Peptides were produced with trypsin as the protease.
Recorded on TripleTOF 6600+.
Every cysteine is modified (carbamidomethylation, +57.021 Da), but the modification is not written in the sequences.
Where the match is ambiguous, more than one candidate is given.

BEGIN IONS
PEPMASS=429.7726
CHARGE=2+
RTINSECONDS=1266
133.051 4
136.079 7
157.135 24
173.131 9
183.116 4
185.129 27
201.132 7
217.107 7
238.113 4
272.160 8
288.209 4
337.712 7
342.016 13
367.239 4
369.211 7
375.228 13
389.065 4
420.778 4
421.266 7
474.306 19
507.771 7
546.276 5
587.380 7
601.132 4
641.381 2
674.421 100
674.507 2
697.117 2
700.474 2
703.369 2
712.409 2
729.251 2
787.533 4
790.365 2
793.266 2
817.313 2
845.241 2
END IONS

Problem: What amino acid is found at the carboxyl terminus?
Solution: Arginine [R].

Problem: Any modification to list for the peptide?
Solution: Nope.

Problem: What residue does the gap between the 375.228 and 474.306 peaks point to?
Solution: Observed difference: 99.078. Matching residue: valine (V). Residue mass: 99.068.

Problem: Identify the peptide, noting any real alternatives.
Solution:
  ALSLVSIR | good

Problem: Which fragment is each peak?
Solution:
375.228  y3
474.306  y4
587.380  y5
674.421  y6
337.712  y6^2
185.129  b2
272.160  b3
367.239  b4-H2O
157.135  a2
421.266  precursor-NH3^2

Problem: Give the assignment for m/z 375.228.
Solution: m/z 375.228 is labelled y3, which refers to the last 3 residues (SIR), charge 1+.